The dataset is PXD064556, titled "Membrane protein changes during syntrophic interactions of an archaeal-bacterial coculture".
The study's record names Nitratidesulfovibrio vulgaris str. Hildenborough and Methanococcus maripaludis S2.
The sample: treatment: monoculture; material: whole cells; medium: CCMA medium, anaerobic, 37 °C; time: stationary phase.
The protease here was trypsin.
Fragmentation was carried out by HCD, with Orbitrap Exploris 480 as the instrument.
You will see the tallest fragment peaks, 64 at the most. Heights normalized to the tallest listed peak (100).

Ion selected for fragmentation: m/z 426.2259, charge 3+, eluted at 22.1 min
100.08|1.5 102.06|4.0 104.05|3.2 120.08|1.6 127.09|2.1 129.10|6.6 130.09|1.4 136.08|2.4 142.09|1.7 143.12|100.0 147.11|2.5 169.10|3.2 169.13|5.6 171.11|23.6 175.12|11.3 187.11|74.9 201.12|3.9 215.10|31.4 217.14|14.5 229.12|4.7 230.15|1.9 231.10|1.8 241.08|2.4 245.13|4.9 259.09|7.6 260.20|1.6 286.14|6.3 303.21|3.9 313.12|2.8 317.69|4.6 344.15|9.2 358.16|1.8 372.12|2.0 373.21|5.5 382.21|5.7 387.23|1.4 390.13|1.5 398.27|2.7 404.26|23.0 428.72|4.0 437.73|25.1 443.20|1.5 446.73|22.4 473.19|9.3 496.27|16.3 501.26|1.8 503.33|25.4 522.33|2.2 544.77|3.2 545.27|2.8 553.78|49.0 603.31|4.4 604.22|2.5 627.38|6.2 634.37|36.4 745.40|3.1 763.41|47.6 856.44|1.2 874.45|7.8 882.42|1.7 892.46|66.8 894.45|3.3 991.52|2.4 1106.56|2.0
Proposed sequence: AVDVEEMVTKR (prob. 99%)
Theoretical neutral mass: 1275.6493 Da | Precursor error: +5.1 ppm | Measured neutral mass: 1275.656 Da
Fragment annotation:
102.06: immonium E
104.05: immonium M
143.12: a2
171.11: b2
175.12: y1
187.11: int(VD-CO)
201.12: int(VT)
215.10: int(VD)
229.12: int(VE)
230.15: int(TK)
231.10: int(EE-CO)
241.08: int(EE-H2O)
259.09: int(EE)
286.14: b3
303.21: y2
317.69: y5++
344.15: int(DVE)
358.16: int(VEE)
372.12: int(EEM-H2O)
373.21: y6-H2O++
382.21: y6++
387.23: y3-NH3
390.13: int(EEM)
404.26: y3
437.73: y7-H2O++
446.73: y7++
473.19: int(DVEE)
496.27: y8++
503.33: y4
544.77: y9-H2O++
545.27: y9-NH3++
553.78: y9++
603.31: y10++
634.37: y5
745.40: y6-H2O
763.41: y6
874.45: y7-H2O
892.46: y7
991.52: y8
1106.56: y9